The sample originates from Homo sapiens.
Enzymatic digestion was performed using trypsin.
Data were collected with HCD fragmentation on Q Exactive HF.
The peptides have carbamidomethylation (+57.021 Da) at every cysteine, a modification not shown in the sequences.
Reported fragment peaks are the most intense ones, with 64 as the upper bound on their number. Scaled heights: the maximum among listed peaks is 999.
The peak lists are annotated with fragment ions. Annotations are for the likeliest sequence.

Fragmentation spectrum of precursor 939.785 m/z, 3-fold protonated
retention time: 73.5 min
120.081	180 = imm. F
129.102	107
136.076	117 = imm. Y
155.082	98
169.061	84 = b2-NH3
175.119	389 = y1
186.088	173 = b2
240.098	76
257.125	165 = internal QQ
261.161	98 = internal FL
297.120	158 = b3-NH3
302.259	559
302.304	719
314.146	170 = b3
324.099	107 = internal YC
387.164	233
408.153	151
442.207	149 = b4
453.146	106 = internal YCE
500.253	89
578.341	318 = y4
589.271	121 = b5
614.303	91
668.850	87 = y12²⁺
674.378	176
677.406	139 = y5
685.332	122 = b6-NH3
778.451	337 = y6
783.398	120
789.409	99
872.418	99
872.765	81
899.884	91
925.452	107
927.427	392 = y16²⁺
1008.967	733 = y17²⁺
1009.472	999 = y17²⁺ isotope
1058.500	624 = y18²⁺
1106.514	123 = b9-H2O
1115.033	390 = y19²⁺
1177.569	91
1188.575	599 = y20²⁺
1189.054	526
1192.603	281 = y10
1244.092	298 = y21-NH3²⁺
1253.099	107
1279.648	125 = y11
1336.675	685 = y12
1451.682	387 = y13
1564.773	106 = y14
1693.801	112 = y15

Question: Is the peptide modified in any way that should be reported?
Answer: No, nothing to report.

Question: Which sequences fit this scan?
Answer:
  ANQQFLVYCEIDGSGNGWTVFQKR	confident